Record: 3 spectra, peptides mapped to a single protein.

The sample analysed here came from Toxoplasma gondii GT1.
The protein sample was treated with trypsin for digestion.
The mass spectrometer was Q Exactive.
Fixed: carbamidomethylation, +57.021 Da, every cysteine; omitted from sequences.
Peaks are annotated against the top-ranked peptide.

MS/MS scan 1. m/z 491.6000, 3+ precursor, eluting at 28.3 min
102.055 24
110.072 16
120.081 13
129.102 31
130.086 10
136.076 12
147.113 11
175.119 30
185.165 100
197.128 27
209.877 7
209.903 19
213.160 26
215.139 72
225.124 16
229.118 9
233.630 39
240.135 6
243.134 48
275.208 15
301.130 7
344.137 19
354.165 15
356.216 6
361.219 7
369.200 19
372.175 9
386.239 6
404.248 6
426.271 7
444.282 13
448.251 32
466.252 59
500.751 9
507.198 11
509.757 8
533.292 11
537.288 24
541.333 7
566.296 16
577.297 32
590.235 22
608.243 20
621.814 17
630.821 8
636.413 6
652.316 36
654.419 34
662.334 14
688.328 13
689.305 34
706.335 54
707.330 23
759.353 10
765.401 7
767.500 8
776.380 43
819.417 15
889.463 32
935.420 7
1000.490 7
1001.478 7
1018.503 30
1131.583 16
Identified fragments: 102.06 [E immonium]; 129.10 [y1-H2O]; 130.09 [y1-NH3]; 147.11 [y1]; 185.17 [a2]; 213.16 [b2]; 275.21 [y2]; 354.17 [int. ELE-H2O]; 356.22 [int. IEL]; 372.18 [int. ELE]; 386.24 [y3-H2O]; 404.25 [y3]; 500.75 [y8-H2O++]; 509.76 [y8++]; 533.29 [y4]; 566.30 [y9++]; 621.81 [y10-H2O++]; 630.82 [y10++]; 662.33 [y5]; 759.35 [y6-NH3]; 776.38 [y6]; 889.46 [y7]; 1000.49 [y8-H2O]; 1001.48 [y8-NH3]; 1018.50 [y8]; 1131.58 [y9]
Best candidate: VIELELNEEEKK (confident)
Apparently also in the isolation window: KLTTPLIEESSVR [z=3] - 175.12 [y1]; 361.22 [y3]; 444.28 [b4]; 448.25 [y4]; 541.33 [b5]; 577.30 [y5]; 654.42 [b6]; 706.34 [y6]; 767.50 [b7]; 819.42 [y7]

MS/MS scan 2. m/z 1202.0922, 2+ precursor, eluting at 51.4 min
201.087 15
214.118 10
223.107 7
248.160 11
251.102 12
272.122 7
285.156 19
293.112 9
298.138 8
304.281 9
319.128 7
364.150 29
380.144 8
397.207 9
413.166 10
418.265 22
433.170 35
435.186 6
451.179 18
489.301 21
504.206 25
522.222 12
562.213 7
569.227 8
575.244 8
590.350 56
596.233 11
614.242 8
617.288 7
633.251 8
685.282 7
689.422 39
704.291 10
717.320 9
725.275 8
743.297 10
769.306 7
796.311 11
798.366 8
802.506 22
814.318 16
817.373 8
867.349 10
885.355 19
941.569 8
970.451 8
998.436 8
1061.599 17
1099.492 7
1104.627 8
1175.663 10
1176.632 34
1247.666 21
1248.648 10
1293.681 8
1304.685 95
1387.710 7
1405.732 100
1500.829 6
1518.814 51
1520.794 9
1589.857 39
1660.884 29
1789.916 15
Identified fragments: 201.09 [b2]; 223.11 [int. YS-CO]; 248.16 [y2]; 251.10 [int. YS]; 272.12 [int. EAA]; 293.11 [int. EY]; 364.15 [b3]; 380.14 [int. EYS]; 418.27 [y4]; 433.17 [b4-H2O]; 435.19 [int. YEAA]; 451.18 [b4]; 489.30 [y5]; 590.35 [y6]; 596.23 [b5-H2O]; 614.24 [b5]; 689.42 [y7]; 725.28 [b6-H2O]; 743.30 [b6]; 796.31 [b7-H2O]; 802.51 [y8]; 814.32 [b7]; 867.35 [b8-H2O]; 885.36 [b8]; 970.45 [a9]; 998.44 [b9]; 1061.60 [y10]; 1099.49 [b10]; 1176.63 [y11]; 1247.67 [y12]; 1304.69 [y13]; 1387.71 [y14-H2O]; 1405.73 [y14]; 1500.83 [y15-H2O]; 1518.81 [y15]; 1589.86 [y16]; 1660.88 [y17]; 1789.92 [y18]
Best candidate: AEYSYEAALTGADCVIVTAGLTK (confident)

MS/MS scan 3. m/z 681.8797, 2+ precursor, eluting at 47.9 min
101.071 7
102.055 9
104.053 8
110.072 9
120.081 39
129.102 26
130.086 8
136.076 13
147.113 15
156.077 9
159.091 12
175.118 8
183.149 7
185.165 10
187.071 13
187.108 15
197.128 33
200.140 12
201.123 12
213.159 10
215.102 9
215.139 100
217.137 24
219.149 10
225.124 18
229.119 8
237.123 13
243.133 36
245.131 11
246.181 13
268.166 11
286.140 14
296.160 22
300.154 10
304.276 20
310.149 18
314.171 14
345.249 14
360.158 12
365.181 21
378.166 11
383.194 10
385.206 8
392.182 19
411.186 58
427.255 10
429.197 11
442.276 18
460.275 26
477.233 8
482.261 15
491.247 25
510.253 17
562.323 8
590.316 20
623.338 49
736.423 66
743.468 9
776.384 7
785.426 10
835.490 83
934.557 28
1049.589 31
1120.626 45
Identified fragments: 102.06 [a1]; 129.10 [y1-H2O]; 130.09 [y1-NH3]; 136.08 [Y immonium]; 147.11 [y1]; 185.17 [int. VL-CO]; 187.07 [int. AD]; 187.11 [int. DV-CO]; 213.16 [int. VL]; 215.10 [int. DV]; 215.14 [a2]; 225.12 [b2-H2O]; 243.13 [b2]; 246.18 [y2]; 286.14 [int. ADV]; 296.16 [b3-H2O]; 300.15 [int. LAD]; 314.17 [b3]; 345.25 [y3]; 378.17 [int. YDV]; 385.21 [int. ADVV]; 392.18 [int. LYD]; 411.19 [b4-H2O]; 427.26 [int. DVVL]; 429.20 [b4]; 460.28 [y4]; 477.23 [int. YDVV]; 491.25 [int. VLYD]; 510.25 [b5-H2O]; 623.34 [y5]; 736.42 [y6]; 835.49 [y7]; 934.56 [y8]; 1049.59 [y9]; 1120.63 [y10]
Best candidate: ELADVVLYDVVK (confident)

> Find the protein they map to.
L-lactate dehydrogenase (TGGT1_232350, A0A125YWC8).

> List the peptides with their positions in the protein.
ELADVVLYDVVK (32-43), AEYSYEAALTGADCVIVTAGLTK (68-90), VIELELNEEEKK (297-308).

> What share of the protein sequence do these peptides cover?
Residues covered: 47; residues in the protein: 329; coverage: 14%.